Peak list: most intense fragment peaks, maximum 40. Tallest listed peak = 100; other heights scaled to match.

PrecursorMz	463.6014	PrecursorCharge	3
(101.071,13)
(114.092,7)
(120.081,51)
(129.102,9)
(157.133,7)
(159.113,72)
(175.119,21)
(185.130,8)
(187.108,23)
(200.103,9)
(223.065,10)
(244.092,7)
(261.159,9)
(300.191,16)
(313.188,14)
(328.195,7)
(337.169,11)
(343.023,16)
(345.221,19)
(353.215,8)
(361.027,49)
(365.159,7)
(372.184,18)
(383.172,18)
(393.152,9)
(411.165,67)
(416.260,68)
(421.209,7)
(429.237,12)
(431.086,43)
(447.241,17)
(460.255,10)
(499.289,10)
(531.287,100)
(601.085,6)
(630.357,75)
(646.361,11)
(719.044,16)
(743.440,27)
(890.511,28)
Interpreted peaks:
- 101.071: imm Q
- 120.081: imm F
- 157.133: int LA-CO
- 159.113: a2
- 175.119: y1
- 185.130: int LA
- 187.108: b2
- 200.103: int AQ
- 244.092: int DAG
- 261.159: int FL
- 300.191: b3
- 313.188: int LAQ
- 328.195: y3-NH3
- 345.221: y3
- 353.215: b4-H2O
- 416.260: y4
- 460.255: int LAQF
- 499.289: b5
- 531.287: y5
- 630.357: y6
- 646.361: b6
- 743.440: y7
- 890.511: y8
Candidate sequences:
1. SVLAQFLVDAGIR | very strong, 99%
Elemental formula: C63H105N17O18
Error: +0.0 ppm
Bond coverage: 9 of 12
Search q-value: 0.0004
Precursor neutral mass: 1387.782 Da

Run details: Protease: trypsin.